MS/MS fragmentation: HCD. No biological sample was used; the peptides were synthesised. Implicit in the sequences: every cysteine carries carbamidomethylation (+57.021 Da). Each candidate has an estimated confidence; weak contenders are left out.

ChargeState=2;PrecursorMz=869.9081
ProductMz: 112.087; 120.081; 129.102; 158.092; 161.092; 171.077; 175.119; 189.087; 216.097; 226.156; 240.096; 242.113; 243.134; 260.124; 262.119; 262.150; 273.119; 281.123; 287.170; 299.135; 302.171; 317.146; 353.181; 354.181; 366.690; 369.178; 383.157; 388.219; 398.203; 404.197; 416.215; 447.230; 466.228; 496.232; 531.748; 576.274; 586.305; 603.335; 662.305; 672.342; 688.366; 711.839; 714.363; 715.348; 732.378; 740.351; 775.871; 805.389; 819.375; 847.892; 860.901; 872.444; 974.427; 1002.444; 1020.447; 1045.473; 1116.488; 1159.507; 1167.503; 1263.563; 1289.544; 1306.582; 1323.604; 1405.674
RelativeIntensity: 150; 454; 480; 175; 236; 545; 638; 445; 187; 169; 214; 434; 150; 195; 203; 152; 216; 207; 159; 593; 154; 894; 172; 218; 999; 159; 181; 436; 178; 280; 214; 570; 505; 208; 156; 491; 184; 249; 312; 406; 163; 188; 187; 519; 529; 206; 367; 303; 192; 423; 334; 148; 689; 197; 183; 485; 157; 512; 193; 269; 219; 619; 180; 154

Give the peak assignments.
175.119 is y1, 262.150 is y2, 447.230 is y4, 603.335 is y5, 732.378 is y6, 496.232 is y9^2, 531.748 is y10^2, 1323.604 is y12, 662.305 is y12^2, 711.839 is y13^2, 740.351 is y14^2, 775.871 is y15^2, 819.375 is y16^2, 189.087 is b2, 260.124 is b3, 317.146 is b4, 416.215 is b5, 805.389 is b9, 158.092 is y1-NH3, 586.305 is y5-NH3, 714.363 is y6-H2O, 715.348 is y6-NH3, 974.427 is y9-NH3, 1045.473 is y10-NH3, 1159.507 is y11-NH3, 1306.582 is y12-NH3, 171.077 is b2-H2O, 242.113 is b3-H2O, 299.135 is b4-H2O, 398.203 is b5-H2O, 161.092 is a2, 388.219 is a5, 860.901 is precursor-H2O^2, 216.097 is int(SAG), 262.119 is int(FN), 273.119 is int(ANS), 112.087 is imm(R-NH3), 120.081 is imm(F)

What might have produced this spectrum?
{"TSAGVFNAGSDERANSR": "confident"}

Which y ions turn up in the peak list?
y1, y2, y4, y5, y6, y9, y10, y12, y13, y14, y15 and y16.

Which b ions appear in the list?
b2, b3, b4, b5 and b9.

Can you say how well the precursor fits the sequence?
The calculated m/z comes out at 869.9088, for an error of -0.8 ppm.

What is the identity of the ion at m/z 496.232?
m/z 496.232 = y9^2; the last 9 residues (GSDERANSR), charge 2+.